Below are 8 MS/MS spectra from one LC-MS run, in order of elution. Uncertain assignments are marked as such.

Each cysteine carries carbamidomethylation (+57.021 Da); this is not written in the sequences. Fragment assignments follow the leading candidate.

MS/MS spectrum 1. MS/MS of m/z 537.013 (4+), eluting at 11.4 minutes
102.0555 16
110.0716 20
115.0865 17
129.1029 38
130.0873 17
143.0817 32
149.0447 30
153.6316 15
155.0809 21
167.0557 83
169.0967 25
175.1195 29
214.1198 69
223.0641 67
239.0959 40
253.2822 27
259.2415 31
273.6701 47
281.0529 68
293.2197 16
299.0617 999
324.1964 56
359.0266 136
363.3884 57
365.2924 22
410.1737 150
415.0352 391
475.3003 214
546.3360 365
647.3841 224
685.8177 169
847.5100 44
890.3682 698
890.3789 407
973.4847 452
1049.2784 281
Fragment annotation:
* 475.30 = y4+
* 546.34 = y5+
* 273.67 = y5++
* 647.38 = y6+
* 324.20 = y6++
* 410.17 = b8++
* 890.38 = b9+
* 129.10 = y1-H2O+
* 130.09 = y1-NH3+
* 102.06 = imm E
* 110.07 = imm H
Assignment: ADSHDVHGAPLGPDETAATRK
Estimated confidence: 90%

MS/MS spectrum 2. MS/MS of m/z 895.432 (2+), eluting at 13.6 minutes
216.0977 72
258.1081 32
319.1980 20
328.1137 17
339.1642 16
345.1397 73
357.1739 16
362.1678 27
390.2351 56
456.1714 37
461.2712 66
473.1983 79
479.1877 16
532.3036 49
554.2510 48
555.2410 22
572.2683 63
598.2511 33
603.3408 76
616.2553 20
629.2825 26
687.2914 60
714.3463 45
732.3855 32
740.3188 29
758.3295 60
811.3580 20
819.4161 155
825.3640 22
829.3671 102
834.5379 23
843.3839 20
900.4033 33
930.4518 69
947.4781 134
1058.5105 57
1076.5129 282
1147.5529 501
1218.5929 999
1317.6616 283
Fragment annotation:
* 319.20 = y3+
* 390.24 = y4+
* 461.27 = y5+
* 532.30 = y6+
* 603.34 = y7+
* 732.39 = y8+
* 819.42 = y9+
* 947.48 = y10+
* 1076.51 = y11+
* 1147.55 = y12+
* 1218.59 = y13+
* 1317.66 = y14+
* 216.10 = b2+
* 345.14 = b3+
* 473.20 = b4+
* 572.27 = b5+
* 714.35 = b7+
* 843.38 = b8+
* 930.45 = y10-NH3+
* 1058.51 = y11-H2O+
* 328.11 = b3-NH3+
* 456.17 = b4-NH3+
* 554.25 = b5-H2O+
* 555.24 = b5-NH3+
* 825.36 = b8-H2O+
* 258.11 = QE internal
* 339.16 = EQV-H2O internal
* 357.17 = EQV internal
Assignment: SQEQVAAEQSEAAAAATK
Estimated confidence: 99%

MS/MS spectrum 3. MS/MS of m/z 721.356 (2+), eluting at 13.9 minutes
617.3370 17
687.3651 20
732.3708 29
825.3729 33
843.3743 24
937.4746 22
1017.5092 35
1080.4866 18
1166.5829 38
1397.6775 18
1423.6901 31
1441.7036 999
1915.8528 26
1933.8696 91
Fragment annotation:
* 617.34 = y6+
* 732.37 = y7+
* 1017.51 = y9+
* 825.37 = b7+
* 1441.70 = precursor+
Assignment: [-17.0265]-QLAEERDAATQAR
Estimated confidence: 90%

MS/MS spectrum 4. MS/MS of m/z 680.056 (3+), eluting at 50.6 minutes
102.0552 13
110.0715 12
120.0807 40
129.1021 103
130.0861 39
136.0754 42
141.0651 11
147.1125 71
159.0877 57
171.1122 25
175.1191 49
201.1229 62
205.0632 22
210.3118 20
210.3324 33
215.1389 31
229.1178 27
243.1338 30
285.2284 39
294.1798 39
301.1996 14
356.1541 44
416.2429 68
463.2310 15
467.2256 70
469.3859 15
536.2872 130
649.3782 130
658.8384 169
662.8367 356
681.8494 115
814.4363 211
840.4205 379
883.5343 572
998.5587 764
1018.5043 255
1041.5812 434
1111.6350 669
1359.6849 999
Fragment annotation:
* 147.11 = y1+
* 883.53 = y8+
* 998.56 = y9+
* 1111.64 = y10+
* 229.12 = b2+
* 814.44 = b7+
* 129.10 = y1-H2O+
* 130.09 = y1-NH3+
* 201.12 = a2+
* 102.06 = imm E
Assignment: DIKLENTLLDSSPRPLVK
Estimated confidence: 90%

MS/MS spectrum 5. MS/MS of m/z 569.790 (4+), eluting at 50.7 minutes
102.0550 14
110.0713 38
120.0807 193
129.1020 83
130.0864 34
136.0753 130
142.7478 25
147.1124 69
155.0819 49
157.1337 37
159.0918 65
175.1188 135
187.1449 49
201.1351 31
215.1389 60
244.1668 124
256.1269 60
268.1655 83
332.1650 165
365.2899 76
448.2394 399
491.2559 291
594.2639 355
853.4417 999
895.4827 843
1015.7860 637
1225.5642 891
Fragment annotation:
* 175.12 = y1+
* 491.26 = y5+
* 895.48 = y9+
* 448.24 = y9++
* 594.26 = b6+
* 256.13 = TPG internal
* 268.17 = GIP internal
* 110.07 = imm H
* 120.08 = imm F
Assignment: GDHNGIPLTFIDTPGLHASASR
Estimated confidence: 60%
Could also be: something unlisted (confidence 40%)

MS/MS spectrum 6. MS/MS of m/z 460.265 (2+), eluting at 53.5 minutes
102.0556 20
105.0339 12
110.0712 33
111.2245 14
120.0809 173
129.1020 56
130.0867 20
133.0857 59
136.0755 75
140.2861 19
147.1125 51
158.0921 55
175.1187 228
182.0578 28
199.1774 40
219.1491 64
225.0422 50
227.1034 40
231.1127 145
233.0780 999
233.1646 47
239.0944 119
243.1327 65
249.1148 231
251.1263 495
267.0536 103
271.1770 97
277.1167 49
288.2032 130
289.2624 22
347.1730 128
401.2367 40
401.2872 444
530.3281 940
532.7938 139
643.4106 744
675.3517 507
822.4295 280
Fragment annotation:
* 175.12 = y1+
* 288.20 = y2+
* 401.29 = y3+
* 530.33 = y4+
* 643.41 = y5+
* 277.12 = b2+
* 158.09 = y1-NH3+
* 271.18 = y2-NH3+
* 102.06 = a1+
* 243.13 = IE internal
* 120.08 = imm F
Assignment: EFIELLR
Estimated confidence: 99%

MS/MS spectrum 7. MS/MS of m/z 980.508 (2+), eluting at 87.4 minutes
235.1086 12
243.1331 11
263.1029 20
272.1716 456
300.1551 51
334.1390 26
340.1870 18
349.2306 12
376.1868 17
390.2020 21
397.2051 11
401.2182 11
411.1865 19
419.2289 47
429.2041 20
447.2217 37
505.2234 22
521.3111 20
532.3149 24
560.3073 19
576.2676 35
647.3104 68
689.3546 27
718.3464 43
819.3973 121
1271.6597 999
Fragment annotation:
* 272.17 = y2+
* 647.31 = y5+
* 718.35 = y6+
* 819.40 = y7+
* 1271.66 = y11+
* 300.16 = b3+
* 447.22 = b4+
* 560.31 = b5+
* 689.35 = b6+
* 419.23 = a4+
* 532.31 = a5+
* 235.11 = DF-CO internal
* 243.13 = LE internal
* 263.10 = DF internal
* 334.14 = ADF internal
* 340.19 = LEP internal
* 376.19 = DFL internal
* 390.20 = FLE internal
Assignment: LADFLEPELITAPYDPR
Estimated confidence: 99%

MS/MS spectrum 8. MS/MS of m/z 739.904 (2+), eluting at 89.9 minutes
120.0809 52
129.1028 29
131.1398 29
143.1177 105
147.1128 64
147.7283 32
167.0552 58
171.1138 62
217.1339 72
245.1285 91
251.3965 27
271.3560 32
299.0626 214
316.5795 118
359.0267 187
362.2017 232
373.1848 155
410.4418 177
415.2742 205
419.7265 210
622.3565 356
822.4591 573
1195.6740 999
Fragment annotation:
* 147.11 = y1+
* 362.20 = y3+
* 622.36 = y5+
* 822.46 = y7+
* 171.11 = b2+
* 129.10 = y1-H2O+
* 143.12 = a2+
* 373.18 = PFQ internal
* 120.08 = imm F
Assignment: GLNPFQSLFLNTK
Estimated confidence: 90%

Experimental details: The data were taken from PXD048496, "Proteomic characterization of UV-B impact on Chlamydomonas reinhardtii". The sample derives from Chlamydomonas reinhardtii. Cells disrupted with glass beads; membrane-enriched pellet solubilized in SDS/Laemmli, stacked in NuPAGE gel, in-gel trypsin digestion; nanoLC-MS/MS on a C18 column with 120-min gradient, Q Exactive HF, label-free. The sample: material: cells, membrane-enriched pellet; treatment: control (UV-B blocked); time: 16 h; medium: High Salt Medium. Protease: trypsin. Spectra from Q Exactive HF.